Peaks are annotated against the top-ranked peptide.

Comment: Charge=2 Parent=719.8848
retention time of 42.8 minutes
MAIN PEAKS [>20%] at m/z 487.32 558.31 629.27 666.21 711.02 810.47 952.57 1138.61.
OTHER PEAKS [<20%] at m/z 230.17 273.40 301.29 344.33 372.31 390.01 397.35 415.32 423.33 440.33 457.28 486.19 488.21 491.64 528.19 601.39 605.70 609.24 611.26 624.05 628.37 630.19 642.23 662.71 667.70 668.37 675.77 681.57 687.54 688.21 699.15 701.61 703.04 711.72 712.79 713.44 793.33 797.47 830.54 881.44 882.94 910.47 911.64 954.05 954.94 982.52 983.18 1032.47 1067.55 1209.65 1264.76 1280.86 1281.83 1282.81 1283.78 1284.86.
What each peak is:
* 457.28 = y5
* 528.19 = y6 +A
* 810.47 = y9 +PAN
* 881.44 = y10 +A
* 952.57 = y11 +A
* 1067.55 = y12 +D
* 1138.61 = y13 +A
* 301.29 = b1 +[+229.1629]-A
* 372.31 = b2 +A
* 487.32 = b3 +D
* 558.31 = b4 +A
* 629.27 = b5 +A
* 797.47 = b7 +PA
* 911.64 = b8 +N
* 982.52 = b9 +A
* 1264.76 = b13
* 440.33 = y5-NH3
* 273.40 = a1
* 344.33 = a2
* 601.39 = a5
* 711.02 = parent-H2O++
* 488.21 = b3 M+1
* 630.19 = b5 M+1
Sequence: [+229.1629]-AADAAPANAPAGGR 99%
PTMs: a TMT 6/10/11-plex tag on the N-terminus; Elemental formula: C57[13C]4H100N19[15N]O20; Precursor error: +1.6 ppm; Matched intensity: 71%; Cleavages seen: 9 of 13; Protein: RNA helicase (PAPYR_8073, A0ABQ8UBL3); Organism: Paratrimastix pyriformis; Observed mass: 1437.755 Da; Residues the ladder does not order: P6-A7, P10-G13

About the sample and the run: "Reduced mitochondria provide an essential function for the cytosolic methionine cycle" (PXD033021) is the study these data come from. The sample under study is from Paratrimastix pyriformis. Sample details: material: cells; tmt channels: differential centrifugation subcellular fractions (LOPIT). Proteins were proteolysed with trypsin. Instrument: Orbitrap Fusion (fragmentation by CID). Fragment masses are of low resolution, good to about 0.5 m/z.